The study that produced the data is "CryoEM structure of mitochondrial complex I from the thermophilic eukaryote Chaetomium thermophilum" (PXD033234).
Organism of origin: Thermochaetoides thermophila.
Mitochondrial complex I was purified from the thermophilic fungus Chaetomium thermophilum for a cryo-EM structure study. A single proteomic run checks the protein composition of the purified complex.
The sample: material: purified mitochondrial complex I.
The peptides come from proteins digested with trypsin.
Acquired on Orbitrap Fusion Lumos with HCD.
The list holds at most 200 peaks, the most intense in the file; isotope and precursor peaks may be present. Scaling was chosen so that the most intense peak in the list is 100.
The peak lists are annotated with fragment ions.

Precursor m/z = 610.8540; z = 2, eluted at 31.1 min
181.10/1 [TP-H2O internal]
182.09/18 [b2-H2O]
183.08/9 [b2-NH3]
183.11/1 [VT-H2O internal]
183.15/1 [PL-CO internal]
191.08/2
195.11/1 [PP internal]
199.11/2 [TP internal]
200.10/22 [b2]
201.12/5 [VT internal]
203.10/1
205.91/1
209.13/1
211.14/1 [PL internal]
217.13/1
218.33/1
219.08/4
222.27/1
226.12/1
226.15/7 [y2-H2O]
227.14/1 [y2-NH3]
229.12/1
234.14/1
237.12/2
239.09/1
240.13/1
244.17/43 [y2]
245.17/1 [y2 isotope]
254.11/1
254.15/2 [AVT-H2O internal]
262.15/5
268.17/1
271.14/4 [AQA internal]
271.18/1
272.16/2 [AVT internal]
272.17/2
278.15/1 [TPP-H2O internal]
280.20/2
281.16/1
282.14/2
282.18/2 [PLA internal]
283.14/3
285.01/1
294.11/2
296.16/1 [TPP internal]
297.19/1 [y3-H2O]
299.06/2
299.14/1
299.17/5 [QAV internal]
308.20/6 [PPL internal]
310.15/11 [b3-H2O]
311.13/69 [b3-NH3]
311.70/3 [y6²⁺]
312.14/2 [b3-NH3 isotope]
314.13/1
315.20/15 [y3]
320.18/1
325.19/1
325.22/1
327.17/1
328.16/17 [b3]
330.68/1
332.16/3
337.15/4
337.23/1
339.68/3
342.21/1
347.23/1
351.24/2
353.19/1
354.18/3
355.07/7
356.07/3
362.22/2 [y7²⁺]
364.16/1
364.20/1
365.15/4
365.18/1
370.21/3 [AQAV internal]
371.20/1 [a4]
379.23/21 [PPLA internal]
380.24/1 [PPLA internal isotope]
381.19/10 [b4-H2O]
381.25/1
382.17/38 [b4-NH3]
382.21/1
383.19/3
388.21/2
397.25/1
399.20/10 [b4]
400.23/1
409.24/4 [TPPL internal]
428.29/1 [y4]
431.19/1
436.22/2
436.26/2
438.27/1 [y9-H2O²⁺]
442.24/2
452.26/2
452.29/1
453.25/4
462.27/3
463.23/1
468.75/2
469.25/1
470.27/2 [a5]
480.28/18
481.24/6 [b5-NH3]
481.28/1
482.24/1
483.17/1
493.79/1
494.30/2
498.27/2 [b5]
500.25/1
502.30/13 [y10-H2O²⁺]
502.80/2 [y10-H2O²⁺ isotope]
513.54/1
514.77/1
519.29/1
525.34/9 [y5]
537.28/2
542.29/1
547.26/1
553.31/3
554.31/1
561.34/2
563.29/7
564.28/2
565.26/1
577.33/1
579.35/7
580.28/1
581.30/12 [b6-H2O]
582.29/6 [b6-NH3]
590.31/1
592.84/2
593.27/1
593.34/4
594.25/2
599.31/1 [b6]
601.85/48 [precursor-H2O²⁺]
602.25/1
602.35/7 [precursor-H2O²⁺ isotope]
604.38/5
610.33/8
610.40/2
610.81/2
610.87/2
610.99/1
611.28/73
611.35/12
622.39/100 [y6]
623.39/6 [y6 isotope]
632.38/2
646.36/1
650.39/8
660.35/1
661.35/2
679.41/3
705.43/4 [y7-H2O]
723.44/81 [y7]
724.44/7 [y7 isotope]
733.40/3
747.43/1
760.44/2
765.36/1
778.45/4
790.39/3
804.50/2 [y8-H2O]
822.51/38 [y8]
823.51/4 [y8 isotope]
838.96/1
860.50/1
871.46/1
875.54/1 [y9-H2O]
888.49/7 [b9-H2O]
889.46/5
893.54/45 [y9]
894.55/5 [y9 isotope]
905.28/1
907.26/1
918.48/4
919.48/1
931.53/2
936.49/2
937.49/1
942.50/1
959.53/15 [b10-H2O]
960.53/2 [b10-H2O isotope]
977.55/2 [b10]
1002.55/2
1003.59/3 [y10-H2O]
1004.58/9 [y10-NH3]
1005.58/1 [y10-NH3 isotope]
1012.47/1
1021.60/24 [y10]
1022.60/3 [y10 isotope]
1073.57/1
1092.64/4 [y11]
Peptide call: QAQAVTPPLAPK
Estimated probability: 99%
Modifications: none
Intensity explained: 71%
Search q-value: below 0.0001
Taxon: Chaetomium thermophilum
Measured neutral mass: 1219.693 Da
Order not fixed by the main ion series: P11-K12